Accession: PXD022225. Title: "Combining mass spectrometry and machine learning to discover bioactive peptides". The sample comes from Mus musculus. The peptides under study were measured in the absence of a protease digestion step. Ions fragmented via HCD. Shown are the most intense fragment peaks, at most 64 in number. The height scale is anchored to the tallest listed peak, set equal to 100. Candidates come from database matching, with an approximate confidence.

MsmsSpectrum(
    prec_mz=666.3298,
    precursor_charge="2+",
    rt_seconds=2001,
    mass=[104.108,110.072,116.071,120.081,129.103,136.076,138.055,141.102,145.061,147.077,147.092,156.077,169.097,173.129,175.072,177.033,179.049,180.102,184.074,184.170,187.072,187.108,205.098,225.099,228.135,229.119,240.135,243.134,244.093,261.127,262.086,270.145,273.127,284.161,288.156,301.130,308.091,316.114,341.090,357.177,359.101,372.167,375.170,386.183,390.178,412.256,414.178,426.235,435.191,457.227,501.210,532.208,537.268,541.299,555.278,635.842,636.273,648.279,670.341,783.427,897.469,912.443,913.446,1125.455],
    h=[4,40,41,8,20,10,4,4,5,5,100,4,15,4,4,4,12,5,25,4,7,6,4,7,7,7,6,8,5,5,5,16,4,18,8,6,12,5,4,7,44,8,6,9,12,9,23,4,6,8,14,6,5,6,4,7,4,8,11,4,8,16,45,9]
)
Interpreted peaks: {"116.071": "y1", "284.161": "y3", "270.145": "b3-H2O", "169.097": "y2-H2O", "670.341": "y6", "412.256": "y4", "288.156": "b3", "897.469": "y8", "187.108": "y2", "435.191": "b4", "541.299": "y5", "532.208": "b5-NH3", "147.077": "a2", "783.427": "y7", "175.072": "b2"}
Candidates, best first:
1) SSLM[+15.9949]NLEEKPAP | 0.99
Molecular formula: C56H94N14O21S; Error: +0.9 ppm; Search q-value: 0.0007; Taxon: Mus musculus; Measured neutral mass: 1330.645 Da; Order not shown by the fragments: none